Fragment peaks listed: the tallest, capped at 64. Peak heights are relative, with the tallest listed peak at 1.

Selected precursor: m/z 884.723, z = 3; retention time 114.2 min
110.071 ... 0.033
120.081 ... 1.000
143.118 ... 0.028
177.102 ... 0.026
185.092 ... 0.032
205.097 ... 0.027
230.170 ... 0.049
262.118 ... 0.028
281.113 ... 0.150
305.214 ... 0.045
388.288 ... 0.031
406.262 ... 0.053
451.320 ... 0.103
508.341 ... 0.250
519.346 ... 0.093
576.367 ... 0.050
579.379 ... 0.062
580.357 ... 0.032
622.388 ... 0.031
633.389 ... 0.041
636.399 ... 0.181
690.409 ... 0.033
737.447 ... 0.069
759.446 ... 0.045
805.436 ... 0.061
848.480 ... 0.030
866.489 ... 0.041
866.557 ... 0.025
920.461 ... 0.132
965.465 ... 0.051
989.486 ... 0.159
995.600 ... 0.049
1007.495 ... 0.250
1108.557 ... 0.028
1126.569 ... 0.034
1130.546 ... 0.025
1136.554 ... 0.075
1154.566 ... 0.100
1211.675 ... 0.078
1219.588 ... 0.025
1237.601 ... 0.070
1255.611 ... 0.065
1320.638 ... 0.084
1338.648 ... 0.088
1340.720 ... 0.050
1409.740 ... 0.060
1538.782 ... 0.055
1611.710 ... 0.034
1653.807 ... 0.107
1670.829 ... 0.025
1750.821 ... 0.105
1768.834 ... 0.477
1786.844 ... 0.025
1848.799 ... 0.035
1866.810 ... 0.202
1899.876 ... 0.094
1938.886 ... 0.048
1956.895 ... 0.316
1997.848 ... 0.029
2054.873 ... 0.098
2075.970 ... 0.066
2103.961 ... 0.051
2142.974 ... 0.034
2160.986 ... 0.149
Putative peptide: [TMTpro]-K[TMTpro]EESEES[Phospho]EDDMGFGLFD
Est. probability: 80%
Lower-ranked matches: [TMTpro]-K[TMTpro]EESEES[Phospho]DEDMGFGLFD (10%)
Peak assignments (top candidate): y2 at 281.113, b2 at 866.557, b3 at 995.600, b5 at 1211.675, b6 at 1340.720, b10 at 1866.810, b11 at 1997.848, b12 at 2054.873, b7-H3PO4 at 1409.740, b8-H3PO4 at 1538.782, b9-H3PO4 at 1653.807, b10-H3PO4 at 1768.834, b10-H2O at 1848.799, b11-H3PO4 at 1899.876, b12-H3PO4 at 1956.895, b13-H3PO4 at 2103.961, b14-H3PO4 at 2160.986, internal-GF-CO at 177.102, internal-GF at 205.097, internal-GFG at 262.118, imm F at 120.081, whole tag at 305.214

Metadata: The material is from Rattus norvegicus. Sample details: material: hippocampus; time: aged (70 weeks old at start); extract: phosphopeptide enrichment; tmt mix: ethanol gavage and water gavage rats; fraction: 5. The peptides come from proteins digested with trypsin. Source instrument: Q Exactive HF.